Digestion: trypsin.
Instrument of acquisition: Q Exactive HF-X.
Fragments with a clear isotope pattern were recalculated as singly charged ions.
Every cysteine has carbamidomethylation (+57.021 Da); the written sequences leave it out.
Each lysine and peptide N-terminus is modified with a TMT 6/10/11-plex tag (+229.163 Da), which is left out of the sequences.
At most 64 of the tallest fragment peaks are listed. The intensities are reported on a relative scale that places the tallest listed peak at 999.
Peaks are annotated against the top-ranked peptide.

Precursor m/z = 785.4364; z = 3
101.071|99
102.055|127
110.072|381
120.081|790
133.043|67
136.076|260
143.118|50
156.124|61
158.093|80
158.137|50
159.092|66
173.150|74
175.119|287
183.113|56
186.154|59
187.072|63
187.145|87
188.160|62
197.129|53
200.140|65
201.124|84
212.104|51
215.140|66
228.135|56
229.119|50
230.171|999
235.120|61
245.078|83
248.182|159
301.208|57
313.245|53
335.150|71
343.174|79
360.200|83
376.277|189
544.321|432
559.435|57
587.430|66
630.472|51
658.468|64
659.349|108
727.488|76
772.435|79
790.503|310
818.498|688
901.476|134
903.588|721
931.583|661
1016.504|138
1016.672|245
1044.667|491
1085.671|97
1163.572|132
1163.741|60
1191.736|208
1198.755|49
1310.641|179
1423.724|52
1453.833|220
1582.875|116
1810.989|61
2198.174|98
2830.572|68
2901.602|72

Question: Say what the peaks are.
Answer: 175.12 -> y1 +R; 360.20 -> y4 +GGA; 544.32 -> y6 +AI; 659.35 -> y7 +D; 772.44 -> y8 +I; 901.48 -> y9 +E; 1016.50 -> y10 +D; 1163.57 -> y11 +F; 1310.64 -> y12 +F; 1423.72 -> y13 +I; 587.43 -> b1 +K; 658.47 -> b2 +A; 818.50 -> b3 +C; 931.58 -> b4 +L; 1044.67 -> b5 +I; 1191.74 -> b6 +F; 1453.83 -> b8 +FD; 1582.88 -> b9 +E; 1810.99 -> b11 +ID; 158.09 -> y1-NH3; 343.17 -> y4-NH3; 559.44 -> a1; 630.47 -> a2; 790.50 -> a3; 903.59 -> a4; 1016.67 -> a5; 1163.74 -> a6; 187.07 -> int. DA; 201.12 -> int. ID-CO; 228.14 -> int. IGG; 229.12 -> int. ID; 245.08 -> int. DE; 102.06 -> immonium E; 120.08 -> immonium F; 133.04 -> immonium C(cam); 230.17 -> cleaved tag

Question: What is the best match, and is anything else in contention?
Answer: KACLIFFDEIDAIGGAR [0.99]

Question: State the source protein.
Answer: 26S proteasome regulatory subunit 7 (PSMC2, P35998), residues 268 to 284.